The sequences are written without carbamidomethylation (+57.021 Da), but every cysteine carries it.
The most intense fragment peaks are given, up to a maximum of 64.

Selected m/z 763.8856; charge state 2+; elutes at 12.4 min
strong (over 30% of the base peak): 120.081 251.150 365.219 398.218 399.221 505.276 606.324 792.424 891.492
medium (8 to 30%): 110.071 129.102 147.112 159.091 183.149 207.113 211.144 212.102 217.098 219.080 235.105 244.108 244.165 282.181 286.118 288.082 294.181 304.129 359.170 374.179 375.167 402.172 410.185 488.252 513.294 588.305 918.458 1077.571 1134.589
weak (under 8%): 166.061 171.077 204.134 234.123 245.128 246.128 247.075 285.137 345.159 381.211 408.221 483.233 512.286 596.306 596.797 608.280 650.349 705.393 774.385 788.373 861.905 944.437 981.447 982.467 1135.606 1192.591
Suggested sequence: FSSAGWVSVTPNFK, probability 99%
Modifications: none; Calculated mass: 1525.7565 Da; Precursor mass error: +0.1 ppm; Matched intensity: 47%; Precursor neutral mass: 1525.757 Da; Order taken from the database: F1-S2, S3-A4
Annotated peaks:
- 505.276: y4
- 792.424: y7
- 891.492: y8
- 120.081: immonium F
- 606.324: y5
- 304.129: b3-H2O
- 294.181: y2
- 159.091: immonium W
- 207.113: a2
- 1134.589: y10
- 1077.571: y9
- 217.098: b2-H2O
- 212.102: PN internal
- 359.170: PNF internal
- 488.252: y4-NH3
- 244.108: GW internal
- 147.112: y1
- 375.167: b4-H2O
- 235.105: b2
- 129.102: y1-H2O
- 705.393: y6
- 408.221: y3

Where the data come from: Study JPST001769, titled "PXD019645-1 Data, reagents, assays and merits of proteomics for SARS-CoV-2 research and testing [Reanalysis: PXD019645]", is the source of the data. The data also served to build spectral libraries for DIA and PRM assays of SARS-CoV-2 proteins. The enzyme used for digestion was trypsin. The instrument in this experiment was Orbitrap Fusion Lumos.